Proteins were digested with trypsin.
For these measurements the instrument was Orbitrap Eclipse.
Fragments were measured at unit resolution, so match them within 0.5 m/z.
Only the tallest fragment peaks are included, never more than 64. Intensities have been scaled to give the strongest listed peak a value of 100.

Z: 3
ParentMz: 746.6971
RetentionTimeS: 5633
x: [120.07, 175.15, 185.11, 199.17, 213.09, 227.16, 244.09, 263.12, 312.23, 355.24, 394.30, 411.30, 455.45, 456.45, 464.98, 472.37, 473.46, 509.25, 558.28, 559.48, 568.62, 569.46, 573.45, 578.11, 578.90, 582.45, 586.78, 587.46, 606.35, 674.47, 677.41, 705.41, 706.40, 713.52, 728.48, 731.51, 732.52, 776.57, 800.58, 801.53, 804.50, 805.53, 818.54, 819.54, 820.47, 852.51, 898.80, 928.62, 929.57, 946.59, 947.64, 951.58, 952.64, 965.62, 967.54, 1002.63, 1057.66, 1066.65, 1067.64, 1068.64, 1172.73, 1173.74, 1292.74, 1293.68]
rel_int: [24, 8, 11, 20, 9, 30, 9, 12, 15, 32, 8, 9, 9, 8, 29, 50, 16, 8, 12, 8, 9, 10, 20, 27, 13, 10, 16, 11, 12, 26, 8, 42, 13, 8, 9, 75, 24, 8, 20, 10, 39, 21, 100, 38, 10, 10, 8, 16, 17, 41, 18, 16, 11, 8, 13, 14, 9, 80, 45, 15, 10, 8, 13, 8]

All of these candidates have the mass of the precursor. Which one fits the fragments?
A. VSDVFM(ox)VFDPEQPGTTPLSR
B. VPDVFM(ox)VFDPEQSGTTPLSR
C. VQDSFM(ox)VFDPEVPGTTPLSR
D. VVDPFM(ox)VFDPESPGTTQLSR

B
Matched b and y fragment ions: 5 for A, 17 for B, 5 for C and 13 for D.

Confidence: 0.99
Peak identities:
120.07,immonium F
175.15,y1
312.23,b3
394.30,b4-NH3
411.30,b4
455.45,y4-NH3
472.37,y4
473.46,y4 isotope
558.28,b5
573.45,y5
582.45,b10²⁺
586.78,y11²⁺
674.47,y6
677.41,a6
705.41,b6
706.40,b6 isotope
713.52,y7-H2O
731.51,y7
732.52,y7 isotope
776.57,a7
800.58,y8-H2O
804.50,b7
805.53,b7 isotope
818.54,y8
819.54,y8 isotope
928.62,y9-H2O
929.57,y9-NH3
946.59,y9
947.64,y9 isotope
951.58,b8
952.64,b8 isotope
1057.66,y10-H2O
1066.65,b9
1067.64,b9 isotope
1172.73,y11
1173.74,y11 isotope
1292.74,b11
1293.68,b11 isotope